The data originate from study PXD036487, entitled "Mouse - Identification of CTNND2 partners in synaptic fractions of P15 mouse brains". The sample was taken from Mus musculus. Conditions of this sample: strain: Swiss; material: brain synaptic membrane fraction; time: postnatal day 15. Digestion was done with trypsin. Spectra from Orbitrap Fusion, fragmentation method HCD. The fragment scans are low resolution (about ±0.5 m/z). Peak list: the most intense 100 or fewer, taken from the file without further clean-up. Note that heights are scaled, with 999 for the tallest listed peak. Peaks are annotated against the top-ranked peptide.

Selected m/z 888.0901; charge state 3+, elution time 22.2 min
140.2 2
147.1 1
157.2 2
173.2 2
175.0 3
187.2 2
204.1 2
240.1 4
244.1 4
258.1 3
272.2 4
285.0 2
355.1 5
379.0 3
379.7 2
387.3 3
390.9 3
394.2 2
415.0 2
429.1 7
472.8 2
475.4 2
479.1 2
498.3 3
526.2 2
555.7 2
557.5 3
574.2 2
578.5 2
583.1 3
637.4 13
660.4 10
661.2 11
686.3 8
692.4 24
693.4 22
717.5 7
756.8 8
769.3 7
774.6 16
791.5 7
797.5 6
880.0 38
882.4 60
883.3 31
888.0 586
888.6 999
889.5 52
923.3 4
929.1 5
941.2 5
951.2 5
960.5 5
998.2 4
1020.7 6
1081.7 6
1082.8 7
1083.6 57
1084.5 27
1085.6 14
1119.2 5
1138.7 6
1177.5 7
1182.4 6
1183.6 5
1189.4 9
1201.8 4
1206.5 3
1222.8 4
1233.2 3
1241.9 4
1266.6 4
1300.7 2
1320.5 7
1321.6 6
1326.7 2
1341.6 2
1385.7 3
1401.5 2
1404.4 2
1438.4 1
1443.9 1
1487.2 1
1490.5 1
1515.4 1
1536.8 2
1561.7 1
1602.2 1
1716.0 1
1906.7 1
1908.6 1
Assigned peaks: 479.1 (y8^2), 756.8 (y6), 882.4 (p-H2O^3), 1189.4 (y25^2)
Candidates:
- REPDSNGGGPTTTGGPPAGAEEAQRPR: strong, 90%
Theoretical neutral mass: 2661.2491 Da | Cleavages seen: 3 of 26 | From protein: Protein MTSS 1 (Mtss1, Q8R1S4) | Position in protein: 437-463 | Neutral mass: 2661.248 Da | Order not shown by the fragments: R1-E2, P3-G19, A20-E21, E22-R27